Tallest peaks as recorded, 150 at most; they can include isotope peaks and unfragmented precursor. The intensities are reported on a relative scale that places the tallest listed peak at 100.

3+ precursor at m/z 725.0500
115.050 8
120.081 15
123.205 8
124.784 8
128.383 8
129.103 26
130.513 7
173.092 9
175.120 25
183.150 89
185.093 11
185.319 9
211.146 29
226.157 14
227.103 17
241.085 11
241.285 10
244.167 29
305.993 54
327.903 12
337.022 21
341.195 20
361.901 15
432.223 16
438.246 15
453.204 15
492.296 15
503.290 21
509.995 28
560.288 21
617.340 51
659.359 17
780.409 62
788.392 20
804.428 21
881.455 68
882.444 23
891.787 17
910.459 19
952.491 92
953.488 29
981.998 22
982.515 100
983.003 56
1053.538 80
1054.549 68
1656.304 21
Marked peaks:
175.12 y1
617.34 y5
780.41 y6
881.46 y7
952.49 y8
1053.54 y9
982.00 y17²⁺
211.15 b2
432.22 y7-H2O²⁺
183.15 a2
173.09 internal TA
185.09 internal PS
341.20 internal PSR
438.25 internal PPSR
953.49 y8+i
1054.55 y9+i
Possible sequences:
* LPPSRPINNMTATYNQLSR, 0.90
PTMs: none; Theoretical neutral mass: 2172.1110 Da; Backbone bonds with an ion: 7 of 18; Order not shown by the fragments: L1-P2, P3-M10, N15-S18

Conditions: Organism of origin: Homo sapiens. How were the ions fragmented? By HCD.